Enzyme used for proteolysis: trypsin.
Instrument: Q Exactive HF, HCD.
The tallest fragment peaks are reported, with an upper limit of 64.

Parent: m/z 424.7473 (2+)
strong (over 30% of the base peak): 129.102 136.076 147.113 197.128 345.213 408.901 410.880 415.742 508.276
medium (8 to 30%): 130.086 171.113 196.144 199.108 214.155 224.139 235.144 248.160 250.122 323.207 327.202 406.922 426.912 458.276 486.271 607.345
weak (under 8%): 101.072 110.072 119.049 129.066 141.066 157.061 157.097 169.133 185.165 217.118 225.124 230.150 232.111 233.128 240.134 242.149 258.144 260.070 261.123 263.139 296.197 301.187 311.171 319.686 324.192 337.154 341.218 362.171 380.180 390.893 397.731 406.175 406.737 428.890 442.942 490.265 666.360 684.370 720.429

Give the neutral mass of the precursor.
That works out to 847.480 Da: (m/z − 1.00728) × 2.

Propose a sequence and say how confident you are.
  QLVYPTK (0.99)

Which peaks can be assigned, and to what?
{"101.072": "a1+", "129.102": "y1-H2O+", "130.086": "y1-NH3+", "136.076": "imm. Y", "147.113": "y1+", "171.113": "int PT-CO", "199.108": "int PT", "214.155": "a2+", "224.139": "b2-H2O+", "225.124": "b2-NH3+", "230.150": "y2-H2O+", "233.128": "int YP-CO", "235.144": "int VY-CO", "242.149": "b2+", "248.160": "y2+", "261.123": "int YP", "263.139": "int VY", "323.207": "b3-H2O+", "324.192": "b3-NH3+", "327.202": "y3-H2O+", "341.218": "b3+", "345.213": "y3+", "362.171": "int YPT", "415.742": "p-H2O++", "486.271": "b4-H2O+", "490.265": "y4-H2O+", "508.276": "y4+", "607.345": "y5+", "684.370": "b6-H2O+", "720.429": "y6+"}

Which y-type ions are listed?
y1, y2, y3, y4, y5 and y6.

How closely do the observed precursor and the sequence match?
With a calculated m/z of 424.7475, the error comes to -0.4 ppm.

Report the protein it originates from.
Allene oxide cyclase 1, chloroplastic (AOC1, Q9LS03, Arabidopsis thaliana), residues 199 to 205; it is shared, with other genes numbering 9.

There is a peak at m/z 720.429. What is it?
You are looking at y6+ at m/z 720.429, which corresponds to the last 6 residues (LVYPTK), charge 1+.